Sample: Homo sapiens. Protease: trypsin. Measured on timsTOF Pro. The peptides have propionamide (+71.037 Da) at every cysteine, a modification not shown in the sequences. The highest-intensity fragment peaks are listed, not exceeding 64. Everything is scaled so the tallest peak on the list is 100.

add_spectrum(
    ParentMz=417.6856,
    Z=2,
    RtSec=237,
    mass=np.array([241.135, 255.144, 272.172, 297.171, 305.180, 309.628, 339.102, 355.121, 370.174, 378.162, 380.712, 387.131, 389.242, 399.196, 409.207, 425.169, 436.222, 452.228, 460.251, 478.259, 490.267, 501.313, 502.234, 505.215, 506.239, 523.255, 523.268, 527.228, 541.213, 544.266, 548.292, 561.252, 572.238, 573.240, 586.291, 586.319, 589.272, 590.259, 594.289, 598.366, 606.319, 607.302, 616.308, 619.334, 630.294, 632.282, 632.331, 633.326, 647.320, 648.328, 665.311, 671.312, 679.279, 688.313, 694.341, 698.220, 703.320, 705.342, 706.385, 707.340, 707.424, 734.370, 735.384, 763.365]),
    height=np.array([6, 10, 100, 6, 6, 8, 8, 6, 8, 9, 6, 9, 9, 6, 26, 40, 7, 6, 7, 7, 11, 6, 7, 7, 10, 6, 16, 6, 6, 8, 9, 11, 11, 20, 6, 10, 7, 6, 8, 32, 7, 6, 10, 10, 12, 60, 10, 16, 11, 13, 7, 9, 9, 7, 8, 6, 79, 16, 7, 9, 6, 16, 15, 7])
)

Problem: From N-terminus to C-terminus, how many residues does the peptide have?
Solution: A total of 7 residues.

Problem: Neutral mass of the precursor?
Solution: Result 833.357 Da; calc: (m/z − 1.00728) × 2.

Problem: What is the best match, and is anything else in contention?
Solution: MAACDPR
Confidence: 95%

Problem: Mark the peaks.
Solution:
272.172  y2
561.252  y4
632.282  y5
703.320  y6
255.144  y2-NH3
370.174  y3-NH3
387.131  int. CDP

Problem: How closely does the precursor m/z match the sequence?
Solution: Calculated m/z: 417.6835; error: +5.1 ppm.

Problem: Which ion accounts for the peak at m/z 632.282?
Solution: The identity of the m/z 632.282 peak is y5: the last 5 residues (ACDPR), charge 1+.

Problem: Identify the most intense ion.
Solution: m/z 272.172: y2, the last 2 residues (PR), charge 1+.